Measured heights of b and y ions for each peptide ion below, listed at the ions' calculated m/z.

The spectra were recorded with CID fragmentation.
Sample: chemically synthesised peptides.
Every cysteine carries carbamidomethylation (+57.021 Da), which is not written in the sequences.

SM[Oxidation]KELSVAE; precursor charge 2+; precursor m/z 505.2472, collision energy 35
- 791.3968 (100) <b7>
- 862.4339 (74) <b8>
- 219.0975 (60) <y2>
- 431.7206 (60) <b8++>
- 605.2963 (51) <b5>
- 775.4196 (42) <y7>
- 405.1980 (27) <y4>
- 692.3284 (18) <b6>
- 148.0604 (12) <y1>
- 235.0747 (10) <b2>
- 396.2020 (9) <b7++>
- 318.1660 (8) <y3>
- 492.2122 (7) <b4>
- 461.7311 (5) <y8++>
- 647.3246 (5) <y6>
- 518.2820 (4) <y5>
- 363.1697 (3) <b3>
- 346.6678 (1) <b6++>
- 388.2134 (1) <y7++>

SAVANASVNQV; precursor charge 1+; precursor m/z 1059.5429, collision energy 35
- 942.4639 (100) <b10>
- 700.3624 (26) <b8>
- 802.4053 (26) <y8>
- 814.4053 (18) <b9>
- 731.3682 (17) <y7>
- 901.4738 (16) <y9>
- 546.2882 (12) <y5>
- 514.2620 (11) <b6>
- 601.2940 (7) <b7>
- 617.3253 (7) <y6>
- 360.1878 (4) <y3>
- 443.2249 (4) <b5>
- 459.2562 (2) <y4>
- 972.5109 (1) <y10>

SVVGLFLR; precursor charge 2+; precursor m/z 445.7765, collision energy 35
- 704.4454 (100) <y6>
- 605.3770 (43) <y5>
- 187.1077 (35) <b2>
- 352.7263 (31) <y6++>
- 435.2714 (24) <y3>
- 286.1761 (14) <b3>
- 548.3555 (8) <y4>
- 456.2816 (7) <b5>
- 288.2030 (4) <y2>
- 343.1976 (4) <b4>
- 175.1190 (2) <y1>
- 603.3501 (2) <b6>
- 716.4341 (2) <b7>
- 402.2605 (1) <y7++>